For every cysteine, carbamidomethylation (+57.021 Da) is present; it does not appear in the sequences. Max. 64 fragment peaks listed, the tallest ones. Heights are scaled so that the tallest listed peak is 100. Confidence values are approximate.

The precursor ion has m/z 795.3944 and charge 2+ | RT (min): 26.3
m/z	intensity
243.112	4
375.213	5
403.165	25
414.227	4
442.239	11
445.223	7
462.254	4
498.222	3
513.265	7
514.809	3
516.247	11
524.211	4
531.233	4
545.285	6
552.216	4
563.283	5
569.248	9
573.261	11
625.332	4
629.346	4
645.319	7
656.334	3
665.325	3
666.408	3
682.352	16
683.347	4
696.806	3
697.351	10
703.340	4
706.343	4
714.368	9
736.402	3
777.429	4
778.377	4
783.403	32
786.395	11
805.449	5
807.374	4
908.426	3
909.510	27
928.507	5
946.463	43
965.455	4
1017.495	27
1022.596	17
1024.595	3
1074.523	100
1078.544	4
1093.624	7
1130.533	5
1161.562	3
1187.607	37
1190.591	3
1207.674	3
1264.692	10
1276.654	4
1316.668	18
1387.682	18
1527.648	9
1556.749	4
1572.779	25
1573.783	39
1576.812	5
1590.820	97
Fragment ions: b(4) (403.165), b(5) (516.247), b(6) (573.261), y(5) (625.332), y(6)-NH3 (665.325), y(6) (682.352), y(7) (783.403), prec-H2O 2+ (786.395), b(8) (807.374), b(9) (908.426), y(8) (946.463), b(10) (965.455), y(9) (1017.495), y(10) (1074.523), y(11) (1187.607), y(12) (1316.668), y(13) (1387.682)
Putative IDs:
1) AMAEIGAYTGYSTVR (99%)
PTMs: none
Molecular formula: C69H108N18O23S
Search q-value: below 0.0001
Precursor neutral mass: 1588.774 Da

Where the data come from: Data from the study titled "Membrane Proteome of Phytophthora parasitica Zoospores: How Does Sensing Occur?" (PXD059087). Source organism: Phytophthora nicotianae. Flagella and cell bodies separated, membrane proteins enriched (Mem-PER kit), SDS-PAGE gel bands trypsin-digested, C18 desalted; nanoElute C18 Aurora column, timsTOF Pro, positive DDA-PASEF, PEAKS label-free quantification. The sample: material: zoospore flagella membrane fraction; time: zoospore stage; medium: V8 liquid medium, then 2% water agar for 7 days, zoospores released in water; extract: membrane-enriched (Mem-PER), SDS-PAGE gel band in-gel tryptic digest. Protease used: trypsin. What were the spectra measured on? timsTOF Pro.